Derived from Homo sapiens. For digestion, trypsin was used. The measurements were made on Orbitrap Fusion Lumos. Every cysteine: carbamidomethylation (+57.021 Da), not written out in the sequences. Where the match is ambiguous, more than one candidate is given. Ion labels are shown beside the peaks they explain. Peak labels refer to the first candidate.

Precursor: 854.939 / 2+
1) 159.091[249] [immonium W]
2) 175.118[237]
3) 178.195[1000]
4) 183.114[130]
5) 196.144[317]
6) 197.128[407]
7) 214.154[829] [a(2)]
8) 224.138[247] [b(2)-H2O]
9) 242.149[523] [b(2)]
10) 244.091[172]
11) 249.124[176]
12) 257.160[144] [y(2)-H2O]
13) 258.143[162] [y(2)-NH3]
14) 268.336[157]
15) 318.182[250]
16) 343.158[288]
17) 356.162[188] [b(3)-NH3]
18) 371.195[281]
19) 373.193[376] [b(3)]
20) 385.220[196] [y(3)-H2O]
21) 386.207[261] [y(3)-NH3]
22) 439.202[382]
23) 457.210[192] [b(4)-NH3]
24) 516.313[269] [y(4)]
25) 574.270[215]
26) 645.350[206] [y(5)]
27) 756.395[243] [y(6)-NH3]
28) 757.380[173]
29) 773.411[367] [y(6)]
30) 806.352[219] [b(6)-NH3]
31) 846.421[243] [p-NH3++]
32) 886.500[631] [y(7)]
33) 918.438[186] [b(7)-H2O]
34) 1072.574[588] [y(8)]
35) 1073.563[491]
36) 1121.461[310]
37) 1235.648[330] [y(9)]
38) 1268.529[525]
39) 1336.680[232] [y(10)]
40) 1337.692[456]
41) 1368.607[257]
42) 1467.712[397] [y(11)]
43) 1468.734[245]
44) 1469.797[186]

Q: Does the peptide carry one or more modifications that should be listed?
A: No.

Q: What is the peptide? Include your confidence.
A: QLMTYWLQELQQK [secure, 99%]